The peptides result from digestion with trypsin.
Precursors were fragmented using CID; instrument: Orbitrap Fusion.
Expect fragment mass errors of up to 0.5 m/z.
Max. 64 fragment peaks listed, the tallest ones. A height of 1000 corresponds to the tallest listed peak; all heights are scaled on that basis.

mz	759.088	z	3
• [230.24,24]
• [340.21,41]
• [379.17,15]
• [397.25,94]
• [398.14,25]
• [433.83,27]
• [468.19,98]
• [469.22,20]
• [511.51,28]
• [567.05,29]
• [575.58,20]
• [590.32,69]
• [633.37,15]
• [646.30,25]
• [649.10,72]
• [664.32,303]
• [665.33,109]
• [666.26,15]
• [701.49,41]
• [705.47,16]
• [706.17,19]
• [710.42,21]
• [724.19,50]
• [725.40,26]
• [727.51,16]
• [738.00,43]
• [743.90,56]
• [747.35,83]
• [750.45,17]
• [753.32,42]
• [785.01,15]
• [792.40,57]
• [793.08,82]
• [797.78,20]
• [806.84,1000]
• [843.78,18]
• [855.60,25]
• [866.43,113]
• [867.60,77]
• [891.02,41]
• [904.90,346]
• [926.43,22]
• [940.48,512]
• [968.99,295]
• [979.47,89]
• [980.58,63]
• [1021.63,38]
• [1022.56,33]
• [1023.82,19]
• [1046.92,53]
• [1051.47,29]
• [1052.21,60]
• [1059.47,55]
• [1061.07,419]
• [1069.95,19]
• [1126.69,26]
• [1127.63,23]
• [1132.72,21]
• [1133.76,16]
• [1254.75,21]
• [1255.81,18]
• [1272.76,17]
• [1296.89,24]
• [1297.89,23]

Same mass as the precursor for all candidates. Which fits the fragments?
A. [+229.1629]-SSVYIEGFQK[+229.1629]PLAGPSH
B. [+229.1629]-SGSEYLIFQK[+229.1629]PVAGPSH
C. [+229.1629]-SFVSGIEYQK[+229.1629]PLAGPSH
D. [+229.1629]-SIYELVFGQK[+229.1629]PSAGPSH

[+229.1629]-SGSEYLIFQK[+229.1629]PVAGPSH (B). b and y ions matched in the spectrum: 8 for A, 23 for B, 9 for C and 7 for D.

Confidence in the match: confident
Assigned peaks:
| m/z | ion |
|---|---|
| 340.21 | y_3 |
| 397.25 | y_4 |
| 398.14 | y_4 M+1 |
| 468.19 | y_5 |
| 469.22 | y_5 M+1 |
| 511.51 | y_8^2 |
| 590.32 | b_4 |
| 646.30 | y_7-H2O |
| 664.32 | y_7 |
| 665.33 | y_7 M+1 |
| 753.32 | b_5 |
| 806.84 | b_10^2 |
| 866.43 | b_6 |
| 867.60 | b_6 M+1 |
| 904.90 | b_12^2 |
| 940.48 | b_13^2 |
| 968.99 | b_14^2 |
| 979.47 | b_7 |
| 980.58 | b_7 M+1 |
| 1021.63 | y_8 |
| 1061.07 | b_16^2 |
| 1126.69 | b_8 |
| 1127.63 | b_8 M+1 |
| 1254.75 | b_9 |
| 1255.81 | b_9 M+1 |